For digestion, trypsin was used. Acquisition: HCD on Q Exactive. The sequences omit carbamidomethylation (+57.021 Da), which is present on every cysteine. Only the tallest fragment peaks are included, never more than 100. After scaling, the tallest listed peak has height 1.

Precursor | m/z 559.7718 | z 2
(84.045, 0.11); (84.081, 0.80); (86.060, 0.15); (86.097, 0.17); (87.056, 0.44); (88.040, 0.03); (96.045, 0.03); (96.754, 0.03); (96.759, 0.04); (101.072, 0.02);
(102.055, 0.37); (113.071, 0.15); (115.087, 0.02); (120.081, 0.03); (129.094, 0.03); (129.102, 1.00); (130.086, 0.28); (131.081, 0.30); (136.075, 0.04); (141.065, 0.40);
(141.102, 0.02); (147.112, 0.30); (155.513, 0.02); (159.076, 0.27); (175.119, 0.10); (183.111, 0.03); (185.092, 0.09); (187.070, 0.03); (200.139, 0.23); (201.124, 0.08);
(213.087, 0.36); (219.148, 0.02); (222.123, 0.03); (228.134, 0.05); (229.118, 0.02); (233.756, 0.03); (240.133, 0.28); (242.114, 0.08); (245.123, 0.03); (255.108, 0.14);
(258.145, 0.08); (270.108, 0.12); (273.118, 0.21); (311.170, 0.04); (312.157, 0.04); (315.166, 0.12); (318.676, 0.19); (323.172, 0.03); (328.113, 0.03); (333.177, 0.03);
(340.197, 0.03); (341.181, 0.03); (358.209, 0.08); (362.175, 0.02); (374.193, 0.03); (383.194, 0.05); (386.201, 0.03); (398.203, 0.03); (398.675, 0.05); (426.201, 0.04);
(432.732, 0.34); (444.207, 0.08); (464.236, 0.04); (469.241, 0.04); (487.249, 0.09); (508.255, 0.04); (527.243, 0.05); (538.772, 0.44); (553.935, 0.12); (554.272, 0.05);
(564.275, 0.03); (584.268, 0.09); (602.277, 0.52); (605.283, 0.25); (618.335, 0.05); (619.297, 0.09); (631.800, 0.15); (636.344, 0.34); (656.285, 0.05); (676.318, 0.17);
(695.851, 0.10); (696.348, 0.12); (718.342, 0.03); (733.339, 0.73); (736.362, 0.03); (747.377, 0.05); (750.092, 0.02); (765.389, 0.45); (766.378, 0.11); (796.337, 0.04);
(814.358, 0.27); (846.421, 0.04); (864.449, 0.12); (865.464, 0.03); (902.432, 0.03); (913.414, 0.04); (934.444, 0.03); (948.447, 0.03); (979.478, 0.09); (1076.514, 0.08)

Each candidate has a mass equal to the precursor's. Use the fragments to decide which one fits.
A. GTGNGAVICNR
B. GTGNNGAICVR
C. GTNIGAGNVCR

Answer: C

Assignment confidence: 0.99
Ions assigned:
* 175.119 = y1
* 605.283 = y5
* 676.318 = y6
* 733.339 = y7
* 846.421 = y8
* 159.076 = b2
* 273.118 = b3
* 386.201 = b4
* 141.065 = b2-H2O
* 255.108 = b3-H2O
* 426.201 = b5-NH3
* 766.378 = b9-H2O
* 131.081 = a2
* 245.123 = a3
* 358.209 = a4
* 86.097 = imm L/I
* 87.056 = imm N
Probably mixed in: GTEKADPDVEFRGEK, 3+, precursor 559.94. Ions: y1 147.112, y3 333.177, b5 487.249, b6 602.277, y5 636.344, y6 765.389, b8 814.358, y8 979.478